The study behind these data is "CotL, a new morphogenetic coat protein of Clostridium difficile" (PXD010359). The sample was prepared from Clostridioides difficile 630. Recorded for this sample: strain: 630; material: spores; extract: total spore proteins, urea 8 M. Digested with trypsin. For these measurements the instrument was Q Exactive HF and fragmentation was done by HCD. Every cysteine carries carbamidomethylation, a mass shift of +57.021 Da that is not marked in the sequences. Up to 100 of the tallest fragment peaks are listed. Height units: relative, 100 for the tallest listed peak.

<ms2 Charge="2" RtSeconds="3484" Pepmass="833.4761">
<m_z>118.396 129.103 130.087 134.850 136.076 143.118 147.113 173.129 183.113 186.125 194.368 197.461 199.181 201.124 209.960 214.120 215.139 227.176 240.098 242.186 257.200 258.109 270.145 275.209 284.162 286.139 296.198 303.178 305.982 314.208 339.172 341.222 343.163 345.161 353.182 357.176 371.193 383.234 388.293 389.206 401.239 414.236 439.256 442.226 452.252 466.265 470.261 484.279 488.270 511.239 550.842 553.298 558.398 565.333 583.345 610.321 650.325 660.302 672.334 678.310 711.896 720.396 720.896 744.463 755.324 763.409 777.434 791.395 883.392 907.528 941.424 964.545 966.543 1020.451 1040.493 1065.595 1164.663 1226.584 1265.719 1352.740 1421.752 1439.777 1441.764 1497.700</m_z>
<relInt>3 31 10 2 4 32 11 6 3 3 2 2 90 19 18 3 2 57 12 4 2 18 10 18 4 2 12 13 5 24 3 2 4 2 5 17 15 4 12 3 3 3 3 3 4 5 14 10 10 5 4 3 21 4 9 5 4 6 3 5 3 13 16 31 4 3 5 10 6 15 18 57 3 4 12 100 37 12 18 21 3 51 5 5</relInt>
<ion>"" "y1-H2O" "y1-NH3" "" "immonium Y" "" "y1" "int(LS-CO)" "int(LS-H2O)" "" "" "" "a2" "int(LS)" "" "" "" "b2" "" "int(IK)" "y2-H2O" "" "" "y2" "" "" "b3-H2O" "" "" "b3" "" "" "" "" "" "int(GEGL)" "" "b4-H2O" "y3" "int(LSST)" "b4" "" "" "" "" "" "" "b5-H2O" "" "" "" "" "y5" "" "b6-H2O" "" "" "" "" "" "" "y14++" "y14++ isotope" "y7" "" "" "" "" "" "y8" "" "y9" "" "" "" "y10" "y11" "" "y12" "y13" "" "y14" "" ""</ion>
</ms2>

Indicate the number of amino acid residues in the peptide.
It contains 16 residues.

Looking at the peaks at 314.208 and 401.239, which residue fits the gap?
A difference of 87.031 is observed; it matches serine (S), residue mass 87.032.

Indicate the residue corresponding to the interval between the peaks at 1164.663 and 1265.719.
Delta = 101.056; match: threonine (T) (residue mass 101.048).

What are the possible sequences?
ILSSTVTGYGEGLIKK
Estimated probability: 99%

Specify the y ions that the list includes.
y1, y2, y3, y5, y7, y8, y9, y10, y11, y12, y13 and y14.

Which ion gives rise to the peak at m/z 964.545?
m/z 964.545 is labelled y9, which refers to the last 9 residues (GYGEGLIKK), charge 1+.